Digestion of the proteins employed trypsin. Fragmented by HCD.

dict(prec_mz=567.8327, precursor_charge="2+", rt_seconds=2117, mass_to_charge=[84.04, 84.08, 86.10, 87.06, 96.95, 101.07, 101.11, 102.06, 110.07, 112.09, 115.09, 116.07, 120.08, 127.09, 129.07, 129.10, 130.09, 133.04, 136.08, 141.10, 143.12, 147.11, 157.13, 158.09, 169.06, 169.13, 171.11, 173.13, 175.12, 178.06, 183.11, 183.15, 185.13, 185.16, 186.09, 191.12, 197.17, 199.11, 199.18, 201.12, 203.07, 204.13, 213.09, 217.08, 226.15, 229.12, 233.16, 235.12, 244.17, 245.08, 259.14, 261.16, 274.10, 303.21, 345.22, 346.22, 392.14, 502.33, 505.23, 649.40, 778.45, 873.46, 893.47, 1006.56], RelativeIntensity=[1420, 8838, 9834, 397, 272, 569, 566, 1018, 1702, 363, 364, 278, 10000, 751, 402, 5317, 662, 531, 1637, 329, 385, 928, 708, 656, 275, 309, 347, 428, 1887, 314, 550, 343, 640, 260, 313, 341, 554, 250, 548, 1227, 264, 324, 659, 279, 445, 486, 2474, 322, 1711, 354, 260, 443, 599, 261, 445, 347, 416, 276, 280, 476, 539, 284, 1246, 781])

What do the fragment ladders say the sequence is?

A precursor at m/z 567.8327 with charge 2+ means a neutral mass of 1133.651 Da.

The y ions, taken from the C-terminus, build up from water plus a proton (19.018):
y1 175.12: +156.10 = R
y ion 502.33: +327.21 = a gap of unknown composition
y ion 649.40: +147.07 = F
y ion 778.45: +129.05 = E
y ion 893.47: +115.02 = D
y ion 1006.56: +113.09 = L/I
From the last y ion to the intact peptide (MH+): 128.10 = K

The steps fix KLDEF[gap 327.21]R, where a mass stands for residues that they leave open. I and L are not distinguished.

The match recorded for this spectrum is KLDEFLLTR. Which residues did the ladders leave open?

327.21 Da is LLT, whose residues add up to 327.216.
Peptide mass: 1133.644 Da (calculated).

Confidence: good, 90%
Peak identities: immonium F 120.08; immonium L/I 86.10; immonium K-NH3 84.08; y1 175.12; immonium E-H2O 84.04; y7 893.47; immonium E 102.06; y8 1006.56; y1-NH3 158.09; a1 101.11; y6 778.45; y5 649.40; internal DEF 392.14; immonium R-NH3 112.09; b4-NH3 2+ 235.12; internal LDEF 505.23; y4 502.33; y2-NH3 259.14